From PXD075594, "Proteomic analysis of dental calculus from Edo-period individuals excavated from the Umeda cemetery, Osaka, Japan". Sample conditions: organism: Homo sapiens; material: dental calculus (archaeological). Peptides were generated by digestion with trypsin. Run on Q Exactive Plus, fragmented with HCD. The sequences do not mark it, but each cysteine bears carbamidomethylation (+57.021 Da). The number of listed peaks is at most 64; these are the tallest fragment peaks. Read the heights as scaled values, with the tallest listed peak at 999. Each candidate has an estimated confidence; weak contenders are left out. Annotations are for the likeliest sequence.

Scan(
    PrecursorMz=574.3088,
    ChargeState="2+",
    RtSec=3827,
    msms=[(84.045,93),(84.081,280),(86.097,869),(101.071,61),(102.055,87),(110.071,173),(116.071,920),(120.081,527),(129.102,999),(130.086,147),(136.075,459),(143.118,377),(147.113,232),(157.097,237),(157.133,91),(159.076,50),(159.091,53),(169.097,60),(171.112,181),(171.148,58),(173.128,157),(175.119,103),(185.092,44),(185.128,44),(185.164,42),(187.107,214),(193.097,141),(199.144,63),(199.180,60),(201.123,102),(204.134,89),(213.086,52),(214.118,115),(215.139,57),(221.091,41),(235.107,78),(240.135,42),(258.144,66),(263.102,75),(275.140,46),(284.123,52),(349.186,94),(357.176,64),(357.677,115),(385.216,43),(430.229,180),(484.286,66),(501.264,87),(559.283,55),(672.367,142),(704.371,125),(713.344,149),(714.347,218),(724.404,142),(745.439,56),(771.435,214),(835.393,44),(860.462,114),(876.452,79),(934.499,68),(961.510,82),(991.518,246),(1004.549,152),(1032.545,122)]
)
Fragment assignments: 116.071 is y1; 187.107 is y2; 559.283 is y5; 672.367 is y6; 771.435 is y7; 934.499 is y8; 991.518 is y9; 157.097 is b2; 214.118 is b3; 745.439 is b7; 860.462 is b8; 961.510 is b9; 1032.545 is b10; 169.097 is y2-H2O; 129.102 is a2; 1004.549 is a10; 193.097 is int. GY-CO; 221.091 is int. GY; 385.216 is int. LRD; 484.286 is int. VLRD; 86.097 is imm(L/I); 136.075 is imm(Y)
Candidate: GVGYVLRDTAP (confidence 99%)
Modified residues: none; Theoretical neutral mass: 1146.6033 Da; Precursor mass error: -0.2 ppm